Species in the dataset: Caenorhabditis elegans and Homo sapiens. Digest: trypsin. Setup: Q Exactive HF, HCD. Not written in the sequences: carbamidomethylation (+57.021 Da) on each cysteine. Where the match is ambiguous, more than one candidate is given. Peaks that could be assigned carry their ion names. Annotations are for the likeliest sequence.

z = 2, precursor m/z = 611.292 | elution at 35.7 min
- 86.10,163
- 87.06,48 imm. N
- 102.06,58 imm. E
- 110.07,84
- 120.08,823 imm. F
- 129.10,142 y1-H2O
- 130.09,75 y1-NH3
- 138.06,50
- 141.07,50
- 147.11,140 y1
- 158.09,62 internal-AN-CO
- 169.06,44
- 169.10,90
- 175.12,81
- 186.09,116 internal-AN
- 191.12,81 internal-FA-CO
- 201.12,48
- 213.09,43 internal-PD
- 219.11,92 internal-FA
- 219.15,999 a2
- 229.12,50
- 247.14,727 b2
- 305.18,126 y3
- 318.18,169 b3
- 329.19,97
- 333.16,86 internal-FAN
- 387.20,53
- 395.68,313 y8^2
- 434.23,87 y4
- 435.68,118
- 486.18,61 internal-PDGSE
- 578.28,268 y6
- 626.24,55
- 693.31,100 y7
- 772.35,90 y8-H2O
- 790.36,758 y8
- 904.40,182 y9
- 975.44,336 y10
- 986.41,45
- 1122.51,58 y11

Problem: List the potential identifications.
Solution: VFANPDGSEGTK
P(correct): 0.99

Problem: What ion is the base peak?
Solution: Ion a2 is the peak at m/z 219.15: the first 2 residues (VF), charge 1+, minus CO.

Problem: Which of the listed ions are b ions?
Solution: b2 and b3.

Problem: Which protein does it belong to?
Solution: Putative rRNA methyltransferase (CELE_H06I04.3, Q9N5N9, Caenorhabditis elegans), residues 216 to 227.